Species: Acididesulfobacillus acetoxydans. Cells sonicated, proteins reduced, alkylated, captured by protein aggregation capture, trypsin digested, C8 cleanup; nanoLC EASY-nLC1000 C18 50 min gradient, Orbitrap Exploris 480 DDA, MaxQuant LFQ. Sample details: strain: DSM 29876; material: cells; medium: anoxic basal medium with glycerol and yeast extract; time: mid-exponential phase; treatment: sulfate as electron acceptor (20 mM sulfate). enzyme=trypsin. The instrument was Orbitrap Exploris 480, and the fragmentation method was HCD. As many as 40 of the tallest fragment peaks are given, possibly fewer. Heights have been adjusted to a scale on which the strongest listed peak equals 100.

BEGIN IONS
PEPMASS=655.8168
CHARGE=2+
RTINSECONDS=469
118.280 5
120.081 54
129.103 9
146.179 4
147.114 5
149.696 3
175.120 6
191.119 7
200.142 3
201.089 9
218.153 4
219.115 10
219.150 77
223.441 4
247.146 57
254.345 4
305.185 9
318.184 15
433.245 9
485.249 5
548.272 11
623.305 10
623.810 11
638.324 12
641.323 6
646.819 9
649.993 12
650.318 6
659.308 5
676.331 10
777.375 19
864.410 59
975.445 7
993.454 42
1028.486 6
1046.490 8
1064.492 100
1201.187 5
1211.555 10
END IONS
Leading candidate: VFAESTQDQSAK, probability 0.99
Mods: none
Molecular formula: C55H87N15O22
Monoisotopic mass: 1309.6150 Da
Mass error: +3.1 ppm
Intensity explained: 85%
From protein: Ferritin-related protein (DEACI_2402, A0A8S0WP70)
Measured neutral mass: 1309.619 Da
Cleavage: one end was not made by the enzyme
Residues the ladder does not order: none
Annotated peaks: Imm-F at 120.08 | y1-H2O at 129.10 | y1 at 147.11 | int. FA-CO at 191.12 | y2-H2O at 200.14 | int. AE at 201.09 | y2 at 218.15 | int. FA at 219.12 | a2 at 219.15 | b2 at 247.15 | y3 at 305.19 | b3 at 318.18 | y4 at 433.25 | y5 at 548.27 | prec-H2O^2 at 646.82 | y6-NH3 at 659.31 | y6 at 676.33 | y7 at 777.38 | y8 at 864.41 | y9-H2O at 975.45 | y9 at 993.45 | y10-H2O at 1046.49 | y10 at 1064.49 | y11 at 1211.56